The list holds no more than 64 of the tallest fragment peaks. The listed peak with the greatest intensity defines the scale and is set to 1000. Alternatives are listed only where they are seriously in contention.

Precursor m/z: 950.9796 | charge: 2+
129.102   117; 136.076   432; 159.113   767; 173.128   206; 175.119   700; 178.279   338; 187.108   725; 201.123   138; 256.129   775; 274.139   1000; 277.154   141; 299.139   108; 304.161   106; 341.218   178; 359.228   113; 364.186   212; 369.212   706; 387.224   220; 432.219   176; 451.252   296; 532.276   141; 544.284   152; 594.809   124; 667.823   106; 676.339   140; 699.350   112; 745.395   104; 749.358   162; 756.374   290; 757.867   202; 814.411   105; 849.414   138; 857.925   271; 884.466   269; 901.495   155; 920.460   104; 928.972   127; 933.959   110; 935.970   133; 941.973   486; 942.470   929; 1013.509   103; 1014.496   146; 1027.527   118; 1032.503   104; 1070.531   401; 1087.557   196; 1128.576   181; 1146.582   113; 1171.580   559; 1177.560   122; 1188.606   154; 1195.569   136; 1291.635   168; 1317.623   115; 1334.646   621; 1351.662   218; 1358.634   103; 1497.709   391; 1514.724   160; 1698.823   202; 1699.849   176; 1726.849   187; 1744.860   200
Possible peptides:
1. SVSLYYTGEKGQRQER [0.99]
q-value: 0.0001
Source protein: Nucleolin (Ncl, P09405)
Taxon: Mus musculus
Labelled peaks:
129.102   117 "?"; 136.076   432 "immonium Y"; 159.113   767 "a2"; 173.128   206 "internal SL-CO"; 175.119   700 "y1"; 178.279   338 "?"; 187.108   725 "b2"; 201.123   138 "internal SL"; 256.129   775 "b3-H2O"; 274.139   1000 "b3"; 277.154   141 "internal LY"; 299.139   108 "?"; 304.161   106 "y2"; 341.218   178 "?"; 359.228   113 "a4"; 364.186   212 "internal SLY"; 369.212   706 "b4-H2O"; 387.224   220 "b4"; 432.219   176 "y3"; 451.252   296 "?"; 532.276   141 "b5-H2O"; 544.284   152 "y9 2+"; 594.809   124 "y10 2+"; 667.823   106 "y11-NH3 2+"; 676.339   140 "y11 2+"; 699.350   112 "y5-NH3"; 745.395   104 "?"; 749.358   162 "y12-NH3 2+"; 756.374   290 "y6-NH3"; 757.867   202 "y12 2+"; 814.411   105 "?"; 849.414   138 "y14-NH3 2+"; 857.925   271 "y14 2+"; 884.466   269 "y7-NH3"; 901.495   155 "y7"; 920.460   104 "?"; 928.972   127 "?"; 933.959   110 "?"; 935.970   133 "?"; 941.973   486 "precursor-H2O 2+"; 942.470   929 "precursor-NH3 2+"; 1013.509   103 "y8-NH3"; 1014.496   146 "?"; 1027.527   118 "?"; 1032.503   104 "?"; 1070.531   401 "y9-NH3"; 1087.557   196 "y9"; 1128.576   181 "?"; 1146.582   113 "?"; 1171.580   559 "y10-NH3"; 1177.560   122 "?"; 1188.606   154 "y10"; 1195.569   136 "?"; 1291.635   168 "?"; 1317.623   115 "?"; 1334.646   621 "y11-NH3"; 1351.662   218 "y11"; 1358.634   103 "?"; 1497.709   391 "y12-NH3"; 1514.724   160 "y12"; 1698.823   202 "?"; 1699.849   176 "?"; 1726.849   187 "b15"; 1744.860   200 "?"

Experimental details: Material from Mus musculus was analysed. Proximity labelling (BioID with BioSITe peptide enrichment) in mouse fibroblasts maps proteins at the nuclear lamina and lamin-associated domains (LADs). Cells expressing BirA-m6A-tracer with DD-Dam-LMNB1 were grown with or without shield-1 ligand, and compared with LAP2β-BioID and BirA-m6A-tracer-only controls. Digestion enzyme: trypsin. Instrument and fragmentation method: LTQ Orbitrap, HCD.